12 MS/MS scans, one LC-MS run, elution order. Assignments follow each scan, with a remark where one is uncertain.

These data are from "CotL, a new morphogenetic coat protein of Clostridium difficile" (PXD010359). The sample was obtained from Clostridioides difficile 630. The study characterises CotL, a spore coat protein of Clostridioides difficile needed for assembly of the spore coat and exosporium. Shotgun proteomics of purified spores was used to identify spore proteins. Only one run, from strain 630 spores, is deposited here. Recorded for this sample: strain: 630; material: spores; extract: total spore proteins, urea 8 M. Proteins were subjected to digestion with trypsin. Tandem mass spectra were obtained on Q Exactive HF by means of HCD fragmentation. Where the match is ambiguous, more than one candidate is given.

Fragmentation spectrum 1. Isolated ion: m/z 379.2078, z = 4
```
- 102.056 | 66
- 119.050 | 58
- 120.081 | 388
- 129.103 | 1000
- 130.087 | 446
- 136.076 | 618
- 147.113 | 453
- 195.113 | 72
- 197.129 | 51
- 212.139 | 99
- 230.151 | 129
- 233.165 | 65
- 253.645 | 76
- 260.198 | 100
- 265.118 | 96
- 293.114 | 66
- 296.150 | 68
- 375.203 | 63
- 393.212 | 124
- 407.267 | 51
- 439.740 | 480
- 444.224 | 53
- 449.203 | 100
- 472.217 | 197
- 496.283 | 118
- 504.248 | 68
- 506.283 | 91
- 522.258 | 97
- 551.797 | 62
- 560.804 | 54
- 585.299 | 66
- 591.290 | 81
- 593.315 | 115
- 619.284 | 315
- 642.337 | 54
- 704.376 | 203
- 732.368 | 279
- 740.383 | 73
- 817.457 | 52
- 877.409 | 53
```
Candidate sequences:
1. TKYEIGREEFLK selected as M+1 (99%)
Modified residues: none | Matched intensity: 72%
Peaks accounted for:
```
- 102.056 | 66 (E immonium)
- 119.050 | 58 (?)
- 120.081 | 388 (F immonium)
- 129.103 | 1000 (y1-H2O+)
- 130.087 | 446 (y1-NH3+)
- 136.076 | 618 (Y immonium)
- 147.113 | 453 (y1+)
- 195.113 | 72 (?)
- 197.129 | 51 (?)
- 212.139 | 99 (b2-H2O+)
- 230.151 | 129 (b2+)
- 233.165 | 65 (?)
- 253.645 | 76 (?)
- 260.198 | 100 (y2+)
- 265.118 | 96 (int. YE-CO)
- 293.114 | 66 (int. YE)
- 296.150 | 68 (?)
- 375.203 | 63 (b3-H2O+)
- 393.212 | 124 (b3+)
- 407.267 | 51 (y3+)
- 439.740 | 480 (y7++)
- 444.224 | 53 (?)
- 449.203 | 100 (?)
- 472.217 | 197 (int. GREE)
- 496.283 | 118 (y8++)
- 504.248 | 68 (b4-H2O+)
- 506.283 | 91 (?)
- 522.258 | 97 (b4+)
- 551.797 | 62 (y9-H2O++)
- 560.804 | 54 (y9++)
- 585.299 | 66 (?)
- 591.290 | 81 (?)
- 593.315 | 115 (?)
- 619.284 | 315 (?)
- 642.337 | 54 (y10++)
- 704.376 | 203 (?)
- 732.368 | 279 (?)
- 740.383 | 73 (?)
- 817.457 | 52 (?)
- 877.409 | 53 (?)
```

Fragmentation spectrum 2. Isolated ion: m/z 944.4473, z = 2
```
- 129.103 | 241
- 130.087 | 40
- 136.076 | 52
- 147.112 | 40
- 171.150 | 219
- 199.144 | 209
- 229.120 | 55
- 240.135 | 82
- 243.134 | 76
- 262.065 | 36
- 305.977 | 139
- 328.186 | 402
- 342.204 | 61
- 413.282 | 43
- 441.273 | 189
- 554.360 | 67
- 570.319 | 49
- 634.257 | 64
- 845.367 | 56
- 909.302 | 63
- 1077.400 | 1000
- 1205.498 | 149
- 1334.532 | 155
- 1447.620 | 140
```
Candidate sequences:
1. VVELLEKPAC[+57.0215]DC[+57.0215]TDE[-18.0106]K (70%)
2. VVELLEKPAC[+57.0215]DC[+57.0215]TD[-18.0106]EK (15%)
Peaks accounted for, taking the likeliest candidate:
```
- 129.103 | 241 (y1-H2O+)
- 130.087 | 40 (y1-NH3+)
- 136.076 | 52 (?)
- 147.112 | 40 (y1+)
- 171.150 | 219 (a2+)
- 199.144 | 209 (b2+)
- 229.120 | 55 (int. VE)
- 240.135 | 82 (y2-H2O+)
- 243.134 | 76 (int. EL)
- 262.065 | 36 (?)
- 305.977 | 139 (?)
- 328.186 | 402 (b3+)
- 342.204 | 61 (int. VEL)
- 413.282 | 43 (?)
- 441.273 | 189 (b4+)
- 554.360 | 67 (b5+)
- 570.319 | 49 (b10++)
- 634.257 | 64 (y5+)
- 845.367 | 56 (y14++)
- 909.302 | 63 (y7+)
- 1077.400 | 1000 (y9+)
- 1205.498 | 149 (y10+)
- 1334.532 | 155 (y11+)
- 1447.620 | 140 (y12+)
```

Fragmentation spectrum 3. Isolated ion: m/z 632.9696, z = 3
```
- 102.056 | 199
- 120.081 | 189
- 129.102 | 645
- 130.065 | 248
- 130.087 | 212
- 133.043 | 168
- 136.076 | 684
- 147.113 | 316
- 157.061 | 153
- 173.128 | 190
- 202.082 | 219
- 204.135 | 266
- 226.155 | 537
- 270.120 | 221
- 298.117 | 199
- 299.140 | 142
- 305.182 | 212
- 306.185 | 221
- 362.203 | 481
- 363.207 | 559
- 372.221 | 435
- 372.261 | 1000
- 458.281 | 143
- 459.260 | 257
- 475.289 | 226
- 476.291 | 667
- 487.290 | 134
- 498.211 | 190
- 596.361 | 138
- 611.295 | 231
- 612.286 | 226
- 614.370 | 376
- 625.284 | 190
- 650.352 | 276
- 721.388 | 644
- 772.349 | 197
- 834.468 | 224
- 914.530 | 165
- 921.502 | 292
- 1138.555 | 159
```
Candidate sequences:
1. QWSNIEGC[+57.0215]SLAYDPKK selected as M+1 (99%)
Modified residues: carbamidomethylation on C8 | Matched intensity: 46%
Peaks accounted for:
```
- 102.056 | 199 (E immonium)
- 120.081 | 189 (?)
- 129.102 | 645 (y1-H2O+)
- 130.065 | 248 (?)
- 130.087 | 212 (y1-NH3+)
- 133.043 | 168 (C(cam) immonium)
- 136.076 | 684 (Y immonium)
- 147.113 | 316 (y1+)
- 157.061 | 153 (?)
- 173.128 | 190 (?)
- 202.082 | 219 (?)
- 204.135 | 266 (?)
- 226.155 | 537 (?)
- 270.120 | 221 (?)
- 298.117 | 199 (b2-NH3+)
- 299.140 | 142 (?)
- 305.182 | 212 (?)
- 306.185 | 221 (?)
- 362.203 | 481 (?)
- 363.207 | 559 (?)
- 372.221 | 435 (?)
- 372.261 | 1000 (y3+)
- 458.281 | 143 (?)
- 459.260 | 257 (?)
- 475.289 | 226 (?)
- 476.291 | 667 (?)
- 487.290 | 134 (y4+)
- 498.211 | 190 (b4-H2O+)
- 596.361 | 138 (?)
- 611.295 | 231 (b5-H2O+)
- 612.286 | 226 (?)
- 614.370 | 376 (?)
- 625.284 | 190 (?)
- 650.352 | 276 (y5+)
- 721.388 | 644 (y6+)
- 772.349 | 197 (?)
- 834.468 | 224 (y7+)
- 914.530 | 165 (?)
- 921.502 | 292 (y8+)
- 1138.555 | 159 (y10+)
```

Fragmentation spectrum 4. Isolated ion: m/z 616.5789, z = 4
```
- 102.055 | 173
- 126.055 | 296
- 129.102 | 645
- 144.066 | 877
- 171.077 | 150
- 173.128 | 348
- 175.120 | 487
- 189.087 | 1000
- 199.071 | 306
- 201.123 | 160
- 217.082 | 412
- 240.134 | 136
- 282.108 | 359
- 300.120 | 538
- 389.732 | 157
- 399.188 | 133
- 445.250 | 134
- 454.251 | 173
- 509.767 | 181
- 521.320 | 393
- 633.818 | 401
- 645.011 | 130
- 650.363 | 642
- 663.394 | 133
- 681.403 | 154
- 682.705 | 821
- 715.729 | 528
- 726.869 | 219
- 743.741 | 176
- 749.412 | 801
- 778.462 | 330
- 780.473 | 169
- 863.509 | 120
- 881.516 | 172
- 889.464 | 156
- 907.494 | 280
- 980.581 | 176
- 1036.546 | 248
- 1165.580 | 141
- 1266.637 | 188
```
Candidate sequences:
1. DTTVLRPNISVTEEEKEAFKR selected as M+1 (98%)
Modified residues: none | Matched intensity: 71%
Peaks accounted for:
```
- 102.055 | 173 (E immonium)
- 126.055 | 296 (?)
- 129.102 | 645 (?)
- 144.066 | 877 (?)
- 171.077 | 150 (?)
- 173.128 | 348 (int. TV-CO)
- 175.120 | 487 (y1+)
- 189.087 | 1000 (a2+)
- 199.071 | 306 (b2-H2O+)
- 201.123 | 160 (int. TV)
- 217.082 | 412 (b2+)
- 240.134 | 136 (?)
- 282.108 | 359 (?)
- 300.120 | 538 (b3-H2O+)
- 389.732 | 157 (y6++)
- 399.188 | 133 (b4-H2O+)
- 445.250 | 134 (y7-H2O++)
- 454.251 | 173 (y7++)
- 509.767 | 181 (y8-H2O++)
- 521.320 | 393 (y4+)
- 633.818 | 401 (y10++)
- 645.011 | 130 (y16+++)
- 650.363 | 642 (y5+)
- 663.394 | 133 (?)
- 681.403 | 154 (?)
- 682.705 | 821 (y17+++)
- 715.729 | 528 (y18+++)
- 726.869 | 219 (y12++)
- 743.741 | 176 (?)
- 749.412 | 801 (y19+++)
- 778.462 | 330 (y6+)
- 780.473 | 169 (?)
- 863.509 | 120 (?)
- 881.516 | 172 (?)
- 889.464 | 156 (?)
- 907.494 | 280 (y7+)
- 980.581 | 176 (?)
- 1036.546 | 248 (y8+)
- 1165.580 | 141 (y9+)
- 1266.637 | 188 (y10+)
```

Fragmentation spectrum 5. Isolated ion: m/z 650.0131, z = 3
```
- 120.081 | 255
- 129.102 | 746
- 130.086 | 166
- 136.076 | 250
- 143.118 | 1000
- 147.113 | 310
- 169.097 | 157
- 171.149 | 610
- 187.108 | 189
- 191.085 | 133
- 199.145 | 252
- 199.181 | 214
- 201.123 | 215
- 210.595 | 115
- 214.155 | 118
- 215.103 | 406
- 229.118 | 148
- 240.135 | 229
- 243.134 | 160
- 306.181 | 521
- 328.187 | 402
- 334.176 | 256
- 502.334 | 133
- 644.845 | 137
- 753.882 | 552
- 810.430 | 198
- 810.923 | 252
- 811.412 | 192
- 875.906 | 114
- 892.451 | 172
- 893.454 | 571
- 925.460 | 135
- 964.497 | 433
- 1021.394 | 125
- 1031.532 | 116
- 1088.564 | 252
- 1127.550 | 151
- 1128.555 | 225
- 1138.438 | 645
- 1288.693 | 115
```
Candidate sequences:
1. VDIISMSLGGNKDDKNLK selected as M+1 (90%)
Modified residues: none | Matched intensity: 33%
Peaks accounted for:
```
- 120.081 | 255 (?)
- 129.102 | 746 (y1-H2O+)
- 130.086 | 166 (y1-NH3+)
- 136.076 | 250 (?)
- 143.118 | 1000 (?)
- 147.113 | 310 (y1+)
- 169.097 | 157 (?)
- 171.149 | 610 (?)
- 187.108 | 189 (a2+)
- 191.085 | 133 (?)
- 199.145 | 252 (?)
- 199.181 | 214 (?)
- 201.123 | 215 (?)
- 210.595 | 115 (?)
- 214.155 | 118 (?)
- 215.103 | 406 (b2+)
- 229.118 | 148 (?)
- 240.135 | 229 (?)
- 243.134 | 160 (?)
- 306.181 | 521 (?)
- 328.187 | 402 (b3+)
- 334.176 | 256 (?)
- 502.334 | 133 (y4+)
- 644.845 | 137 (y12++)
- 753.882 | 552 (y14++)
- 810.430 | 198 (y15++)
- 810.923 | 252 (?)
- 811.412 | 192 (?)
- 875.906 | 114 (?)
- 892.451 | 172 (b17-NH3++)
- 893.454 | 571 (?)
- 925.460 | 135 (?)
- 964.497 | 433 (?)
- 1021.394 | 125 (?)
- 1031.532 | 116 (?)
- 1088.564 | 252 (y10+)
- 1127.550 | 151 (?)
- 1128.555 | 225 (?)
- 1138.438 | 645 (?)
- 1288.693 | 115 (y12+)
```

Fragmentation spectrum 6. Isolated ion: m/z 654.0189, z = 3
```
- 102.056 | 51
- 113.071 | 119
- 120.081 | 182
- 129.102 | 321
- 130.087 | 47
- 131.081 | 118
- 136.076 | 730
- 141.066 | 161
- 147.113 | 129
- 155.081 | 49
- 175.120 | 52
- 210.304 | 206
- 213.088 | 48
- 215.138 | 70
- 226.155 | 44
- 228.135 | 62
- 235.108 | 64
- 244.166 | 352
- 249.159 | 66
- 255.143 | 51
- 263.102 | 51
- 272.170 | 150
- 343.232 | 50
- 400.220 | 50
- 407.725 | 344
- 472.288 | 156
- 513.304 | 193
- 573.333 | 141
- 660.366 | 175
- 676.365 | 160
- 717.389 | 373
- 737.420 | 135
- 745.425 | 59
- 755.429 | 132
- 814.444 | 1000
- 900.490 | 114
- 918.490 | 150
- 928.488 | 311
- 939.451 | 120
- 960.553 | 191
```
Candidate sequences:
1. EIKDGVLYIN[+0.9840]PGSTSLPR (75%)
2. EIKDGVLYINPGSTSLPR selected as M+1 (15%)
Peaks accounted for, taking the likeliest candidate:
```
- 102.056 | 51 (a1+)
- 113.071 | 119 (?)
- 120.081 | 182 (?)
- 129.102 | 321 (?)
- 130.087 | 47 (?)
- 131.081 | 118 (?)
- 136.076 | 730 (Y immonium)
- 141.066 | 161 (?)
- 147.113 | 129 (?)
- 155.081 | 49 (int. PG)
- 175.120 | 52 (y1+)
- 210.304 | 206 (?)
- 213.088 | 48 (int. N[+0.9840]P)
- 215.138 | 70 (a2+)
- 226.155 | 44 (?)
- 228.135 | 62 (y4-NH3++)
- 235.108 | 64 (?)
- 244.166 | 352 (?)
- 249.159 | 66 (?)
- 255.143 | 51 (y2-NH3+)
- 263.102 | 51 (?)
- 272.170 | 150 (y2+)
- 343.232 | 50 (a3+)
- 400.220 | 50 (int. KDGV)
- 407.725 | 344 (y8++)
- 472.288 | 156 (y4+)
- 513.304 | 193 (?)
- 573.333 | 141 (y5+)
- 660.366 | 175 (y6+)
- 676.365 | 160 (?)
- 717.389 | 373 (y7+)
- 737.420 | 135 (b7-H2O+)
- 745.425 | 59 (?)
- 755.429 | 132 (b7+)
- 814.444 | 1000 (y8+)
- 900.490 | 114 (b8-H2O+)
- 918.490 | 150 (b8+)
- 928.488 | 311 (?)
- 939.451 | 120 (?)
- 960.553 | 191 (?)
```

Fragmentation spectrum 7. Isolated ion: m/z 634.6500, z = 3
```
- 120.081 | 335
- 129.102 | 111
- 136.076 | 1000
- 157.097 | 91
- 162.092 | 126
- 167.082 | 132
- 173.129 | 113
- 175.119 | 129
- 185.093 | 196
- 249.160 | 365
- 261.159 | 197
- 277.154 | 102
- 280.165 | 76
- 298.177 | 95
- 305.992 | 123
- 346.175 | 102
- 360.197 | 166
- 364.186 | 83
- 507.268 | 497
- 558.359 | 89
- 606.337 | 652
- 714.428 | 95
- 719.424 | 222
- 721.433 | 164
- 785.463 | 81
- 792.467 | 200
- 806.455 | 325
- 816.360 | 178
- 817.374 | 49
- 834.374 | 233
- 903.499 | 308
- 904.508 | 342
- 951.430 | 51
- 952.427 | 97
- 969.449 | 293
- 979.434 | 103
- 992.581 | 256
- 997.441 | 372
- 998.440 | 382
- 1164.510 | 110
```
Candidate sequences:
1. EQDRTFGYPSIVFANR selected as M+2 (99%)
Modified residues: none | Matched intensity: 72%
Peaks accounted for:
```
- 120.081 | 335 (F immonium)
- 129.102 | 111 (?)
- 136.076 | 1000 (Y immonium)
- 157.097 | 91 (int. PS-CO)
- 162.092 | 126 (?)
- 167.082 | 132 (int. PS-H2O)
- 173.129 | 113 (?)
- 175.119 | 129 (y1+)
- 185.093 | 196 (int. PS)
- 249.160 | 365 (?)
- 261.159 | 197 (?)
- 277.154 | 102 (?)
- 280.165 | 76 (int. PSI-H2O)
- 298.177 | 95 (int. PSI)
- 305.992 | 123 (?)
- 346.175 | 102 (?)
- 360.197 | 166 (y3+)
- 364.186 | 83 (?)
- 507.268 | 497 (y4+)
- 558.359 | 89 (?)
- 606.337 | 652 (y5+)
- 714.428 | 95 (?)
- 719.424 | 222 (y6+)
- 721.433 | 164 (?)
- 785.463 | 81 (?)
- 792.467 | 200 (?)
- 806.455 | 325 (y7+)
- 816.360 | 178 (b7-H2O+)
- 817.374 | 49 (?)
- 834.374 | 233 (b7+)
- 903.499 | 308 (y8+)
- 904.508 | 342 (y8+ isotope)
- 951.430 | 51 (?)
- 952.427 | 97 (?)
- 969.449 | 293 (a8+)
- 979.434 | 103 (b8-H2O+)
- 992.581 | 256 (?)
- 997.441 | 372 (b8+)
- 998.440 | 382 (b8+ isotope)
- 1164.510 | 110 (b10-NH3+)
```

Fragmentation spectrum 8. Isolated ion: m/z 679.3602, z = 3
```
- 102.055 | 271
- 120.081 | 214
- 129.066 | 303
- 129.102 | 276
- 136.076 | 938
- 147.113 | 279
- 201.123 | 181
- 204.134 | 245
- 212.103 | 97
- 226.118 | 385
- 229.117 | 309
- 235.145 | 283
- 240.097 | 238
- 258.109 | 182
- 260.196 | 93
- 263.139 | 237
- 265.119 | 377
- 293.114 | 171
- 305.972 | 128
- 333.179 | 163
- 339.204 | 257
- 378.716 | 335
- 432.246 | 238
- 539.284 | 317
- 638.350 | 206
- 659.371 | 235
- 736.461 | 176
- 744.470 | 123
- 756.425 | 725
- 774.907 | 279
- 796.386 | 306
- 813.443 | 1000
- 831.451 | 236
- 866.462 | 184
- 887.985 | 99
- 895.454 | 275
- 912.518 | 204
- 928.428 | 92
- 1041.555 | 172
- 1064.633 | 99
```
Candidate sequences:
1. EQPQIAEVVEVGPGGIVEGK selected as M+1 (99%)
Modified residues: none | Matched intensity: 63%
Peaks accounted for:
```
- 102.055 | 271 (a1+)
- 120.081 | 214 (?)
- 129.066 | 303 (?)
- 129.102 | 276 (y1-H2O+)
- 136.076 | 938 (?)
- 147.113 | 279 (y1+)
- 201.123 | 181 (int. EV-CO)
- 204.134 | 245 (y2+)
- 212.103 | 97 (int. GPG)
- 226.118 | 385 (int. QP)
- 229.117 | 309 (int. EV)
- 235.145 | 283 (?)
- 240.097 | 238 (b2-H2O+)
- 258.109 | 182 (b2+)
- 260.196 | 93 (?)
- 263.139 | 237 (?)
- 265.119 | 377 (?)
- 293.114 | 171 (?)
- 305.972 | 128 (?)
- 333.179 | 163 (y3+)
- 339.204 | 257 (int. PQI)
- 378.716 | 335 (y8++)
- 432.246 | 238 (y4+)
- 539.284 | 317 (int. PQIAE)
- 638.350 | 206 (int. PQIAEV)
- 659.371 | 235 (y7+)
- 736.461 | 176 (?)
- 744.470 | 123 (?)
- 756.425 | 725 (y8+)
- 774.907 | 279 (?)
- 796.386 | 306 (b7+)
- 813.443 | 1000 (y9+)
- 831.451 | 236 (?)
- 866.462 | 184 (?)
- 887.985 | 99 (?)
- 895.454 | 275 (b8+)
- 912.518 | 204 (y10+)
- 928.428 | 92 (?)
- 1041.555 | 172 (y11+)
- 1064.633 | 99 (?)
```

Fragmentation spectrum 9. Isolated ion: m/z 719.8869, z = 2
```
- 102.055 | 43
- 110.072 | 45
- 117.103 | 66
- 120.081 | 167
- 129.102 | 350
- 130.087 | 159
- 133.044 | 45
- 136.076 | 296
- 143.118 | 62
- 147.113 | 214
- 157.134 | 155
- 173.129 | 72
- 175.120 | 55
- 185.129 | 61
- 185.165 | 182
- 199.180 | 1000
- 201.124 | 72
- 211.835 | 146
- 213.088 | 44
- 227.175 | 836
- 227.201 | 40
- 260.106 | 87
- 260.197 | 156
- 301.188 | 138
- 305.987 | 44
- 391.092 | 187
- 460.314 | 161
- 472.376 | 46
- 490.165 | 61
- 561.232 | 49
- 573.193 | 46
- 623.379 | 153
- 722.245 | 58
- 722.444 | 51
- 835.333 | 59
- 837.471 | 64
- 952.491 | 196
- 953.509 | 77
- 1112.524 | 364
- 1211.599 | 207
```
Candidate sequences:
1. LLVC[+57.0215]DDVYSIIK selected as M+1 (99%)
Modified residues: carbamidomethylation on C4 | Matched intensity: 74%
Peaks accounted for:
```
- 102.055 | 43 (?)
- 110.072 | 45 (?)
- 117.103 | 66 (?)
- 120.081 | 167 (?)
- 129.102 | 350 (y1-H2O+)
- 130.087 | 159 (y1-NH3+)
- 133.044 | 45 (C(cam) immonium)
- 136.076 | 296 (Y immonium)
- 143.118 | 62 (?)
- 147.113 | 214 (y1+)
- 157.134 | 155 (?)
- 173.129 | 72 (int. SI-CO)
- 175.120 | 55 (?)
- 185.129 | 61 (?)
- 185.165 | 182 (?)
- 199.180 | 1000 (a2+)
- 201.124 | 72 (int. SI)
- 211.835 | 146 (?)
- 213.088 | 44 (?)
- 227.175 | 836 (b2+)
- 227.201 | 40 (?)
- 260.106 | 87 (int. VC[+57.0215])
- 260.197 | 156 (y2+)
- 301.188 | 138 (?)
- 305.987 | 44 (?)
- 391.092 | 187 (int. C[+57.0215]DD)
- 460.314 | 161 (y4+)
- 472.376 | 46 (?)
- 490.165 | 61 (?)
- 561.232 | 49 (?)
- 573.193 | 46 (?)
- 623.379 | 153 (y5+)
- 722.245 | 58 (?)
- 722.444 | 51 (y6+)
- 835.333 | 59 (?)
- 837.471 | 64 (y7+)
- 952.491 | 196 (y8+)
- 953.509 | 77 (?)
- 1112.524 | 364 (y9+)
- 1211.599 | 207 (y10+)
```

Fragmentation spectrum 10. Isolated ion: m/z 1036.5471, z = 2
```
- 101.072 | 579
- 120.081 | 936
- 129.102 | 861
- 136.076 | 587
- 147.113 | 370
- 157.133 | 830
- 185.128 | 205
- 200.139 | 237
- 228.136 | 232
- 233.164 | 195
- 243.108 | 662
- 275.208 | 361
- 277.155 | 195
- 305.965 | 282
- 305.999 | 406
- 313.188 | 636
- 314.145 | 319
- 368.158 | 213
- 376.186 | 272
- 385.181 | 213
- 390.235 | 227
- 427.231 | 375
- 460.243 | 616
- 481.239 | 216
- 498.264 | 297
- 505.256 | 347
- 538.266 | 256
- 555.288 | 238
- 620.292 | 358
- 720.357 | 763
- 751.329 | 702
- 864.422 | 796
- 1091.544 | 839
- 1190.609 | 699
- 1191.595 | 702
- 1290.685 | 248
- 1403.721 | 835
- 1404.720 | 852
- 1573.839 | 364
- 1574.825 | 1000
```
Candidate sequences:
1. AIQNAGINVVNLLMDDDKK selected as M+1 (99%)
Modified residues: none | Matched intensity: 66%
Peaks accounted for:
```
- 101.072 | 579 (Q immonium)
- 120.081 | 936 (?)
- 129.102 | 861 (y1-H2O+)
- 136.076 | 587 (?)
- 147.113 | 370 (y1+)
- 157.133 | 830 (a2+)
- 185.128 | 205 (b2+)
- 200.139 | 237 (int. IN-CO)
- 228.136 | 232 (int. IN)
- 233.164 | 195 (?)
- 243.108 | 662 (int. QN)
- 275.208 | 361 (y2+)
- 277.155 | 195 (?)
- 305.965 | 282 (?)
- 305.999 | 406 (?)
- 313.188 | 636 (b3+)
- 314.145 | 319 (int. QNA)
- 368.158 | 213 (?)
- 376.186 | 272 (?)
- 385.181 | 213 (?)
- 390.235 | 227 (y3+)
- 427.231 | 375 (b4+)
- 460.243 | 616 (?)
- 481.239 | 216 (b5-NH3+)
- 498.264 | 297 (b5+)
- 505.256 | 347 (y4+)
- 538.266 | 256 (b6-NH3+)
- 555.288 | 238 (b6+)
- 620.292 | 358 (y5+)
- 720.357 | 763 (?)
- 751.329 | 702 (y6+)
- 864.422 | 796 (y7+)
- 1091.544 | 839 (y9+)
- 1190.609 | 699 (y10+)
- 1191.595 | 702 (?)
- 1290.685 | 248 (?)
- 1403.721 | 835 (y12+)
- 1404.720 | 852 (y12+ isotope)
- 1573.839 | 364 (y14+)
- 1574.825 | 1000 (?)
```

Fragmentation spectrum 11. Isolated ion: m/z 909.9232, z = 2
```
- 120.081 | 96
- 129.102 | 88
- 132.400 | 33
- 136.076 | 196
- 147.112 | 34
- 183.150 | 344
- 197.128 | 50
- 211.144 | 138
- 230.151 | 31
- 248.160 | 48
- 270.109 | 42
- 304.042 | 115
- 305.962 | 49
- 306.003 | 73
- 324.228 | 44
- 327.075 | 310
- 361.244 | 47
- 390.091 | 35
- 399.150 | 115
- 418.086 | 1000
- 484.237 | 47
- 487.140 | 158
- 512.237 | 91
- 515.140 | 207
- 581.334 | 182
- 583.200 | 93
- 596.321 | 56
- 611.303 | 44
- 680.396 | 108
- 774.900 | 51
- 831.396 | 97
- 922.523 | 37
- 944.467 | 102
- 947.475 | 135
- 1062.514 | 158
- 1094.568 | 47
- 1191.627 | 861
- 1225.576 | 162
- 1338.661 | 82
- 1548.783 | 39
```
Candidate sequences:
1. C[+39.9949]C[+57.0215]NPLPGDEIVGYITK (90%)
Modified residues: cyclised carbamidomethylation on C1 and carbamidomethylation on C2 | Matched intensity: 71%
Peaks accounted for:
```
- 120.081 | 96 (?)
- 129.102 | 88 (y1-H2O+)
- 132.400 | 33 (?)
- 136.076 | 196 (Y immonium)
- 147.112 | 34 (y1+)
- 183.150 | 344 (int. PL-CO)
- 197.128 | 50 (?)
- 211.144 | 138 (int. PL)
- 230.151 | 31 (y2-H2O+)
- 248.160 | 48 (y2+)
- 270.109 | 42 (int. PGD)
- 304.042 | 115 (b2+)
- 305.962 | 49 (?)
- 306.003 | 73 (?)
- 324.228 | 44 (?)
- 327.075 | 310 (?)
- 361.244 | 47 (y3+)
- 390.091 | 35 (a3+)
- 399.150 | 115 (int. PGDE)
- 418.086 | 1000 (b3+)
- 484.237 | 47 (?)
- 487.140 | 158 (a4+)
- 512.237 | 91 (int. PGDEI)
- 515.140 | 207 (b4+)
- 581.334 | 182 (y5+)
- 583.200 | 93 (?)
- 596.321 | 56 (y11++)
- 611.303 | 44 (int. PGDEIV)
- 680.396 | 108 (y6+)
- 774.900 | 51 (?)
- 831.396 | 97 (?)
- 922.523 | 37 (y8+)
- 944.467 | 102 (?)
- 947.475 | 135 (?)
- 1062.514 | 158 (?)
- 1094.568 | 47 (y10+)
- 1191.627 | 861 (y11+)
- 1225.576 | 162 (?)
- 1338.661 | 82 (?)
- 1548.783 | 39 (?)
```

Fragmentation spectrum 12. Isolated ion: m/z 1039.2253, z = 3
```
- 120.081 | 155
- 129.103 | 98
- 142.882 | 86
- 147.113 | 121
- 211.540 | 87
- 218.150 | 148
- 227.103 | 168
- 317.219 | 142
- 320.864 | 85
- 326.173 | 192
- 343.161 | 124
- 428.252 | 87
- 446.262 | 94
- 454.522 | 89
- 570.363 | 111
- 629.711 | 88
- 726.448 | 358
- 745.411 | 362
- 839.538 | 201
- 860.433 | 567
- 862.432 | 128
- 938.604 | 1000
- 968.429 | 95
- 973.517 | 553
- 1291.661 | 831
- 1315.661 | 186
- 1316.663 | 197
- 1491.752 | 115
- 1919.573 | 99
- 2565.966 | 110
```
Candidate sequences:
1. KSQLIGVIVPEVSDSFVNEVLN[+0.9840]GIEEVAK selected as M+2 (90%)
Modified residues: deamidation on N22 | Matched intensity: 73%
Peaks accounted for:
```
- 120.081 | 155 (F immonium)
- 129.103 | 98 (y1-H2O+)
- 142.882 | 86 (?)
- 147.113 | 121 (y1+)
- 211.540 | 87 (?)
- 218.150 | 148 (y2+)
- 227.103 | 168 (int. PE)
- 317.219 | 142 (y3+)
- 320.864 | 85 (?)
- 326.173 | 192 (int. VPE)
- 343.161 | 124 (int. VNE)
- 428.252 | 87 (y4-H2O+)
- 446.262 | 94 (y4+)
- 454.522 | 89 (?)
- 570.363 | 111 (b5+)
- 629.711 | 88 (?)
- 726.448 | 358 (b7+)
- 745.411 | 362 (y7+)
- 839.538 | 201 (b8+)
- 860.433 | 567 (y8+)
- 862.432 | 128 (?)
- 938.604 | 1000 (b9+)
- 968.429 | 95 (?)
- 973.517 | 553 (y9+)
- 1291.661 | 831 (?)
- 1315.661 | 186 (y12+)
- 1316.663 | 197 (y12+ isotope)
- 1491.752 | 115 (?)
- 1919.573 | 99 (?)
- 2565.966 | 110 (?)
```